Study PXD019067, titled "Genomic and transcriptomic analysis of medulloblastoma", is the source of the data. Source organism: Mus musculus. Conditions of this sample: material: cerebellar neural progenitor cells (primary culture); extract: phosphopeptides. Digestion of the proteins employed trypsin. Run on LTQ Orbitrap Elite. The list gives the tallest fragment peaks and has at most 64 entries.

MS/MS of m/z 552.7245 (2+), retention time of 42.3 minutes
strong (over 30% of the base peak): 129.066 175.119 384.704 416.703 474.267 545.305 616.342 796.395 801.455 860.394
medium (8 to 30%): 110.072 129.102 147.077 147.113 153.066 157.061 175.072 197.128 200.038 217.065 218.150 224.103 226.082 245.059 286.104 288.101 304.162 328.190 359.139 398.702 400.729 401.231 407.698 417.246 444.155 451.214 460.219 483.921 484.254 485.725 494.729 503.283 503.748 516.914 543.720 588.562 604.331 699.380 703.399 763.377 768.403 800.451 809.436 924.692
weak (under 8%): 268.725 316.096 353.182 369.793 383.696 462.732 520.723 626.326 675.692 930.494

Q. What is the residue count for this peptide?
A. Residues: 10.

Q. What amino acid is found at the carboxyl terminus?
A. R, arginine.

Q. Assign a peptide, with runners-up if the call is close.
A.
  SSS(ph)M(ox)AAGLER [95%]

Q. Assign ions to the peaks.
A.
y5: 545.305
y6: 616.342
y8-H3PO4++: 416.703
y4: 474.267
y1: 175.119
b2-H2O: 157.061
y7: 763.377
b2: 175.072
a2: 147.077
y9-H3PO4++: 460.219
y2: 304.162
y7-CH4SO: 699.380
parent-H2O++: 543.720
y3: 417.246
parent-CH4SO++: 520.723

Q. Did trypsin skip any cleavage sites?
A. It has none.

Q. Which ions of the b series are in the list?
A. b2.

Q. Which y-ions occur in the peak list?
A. y1, y2, y3, y4, y5, y6 and y7.

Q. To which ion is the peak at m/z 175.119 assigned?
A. The peak at m/z 175.119 comes from y1, that is, the last residue (R), charge 1+.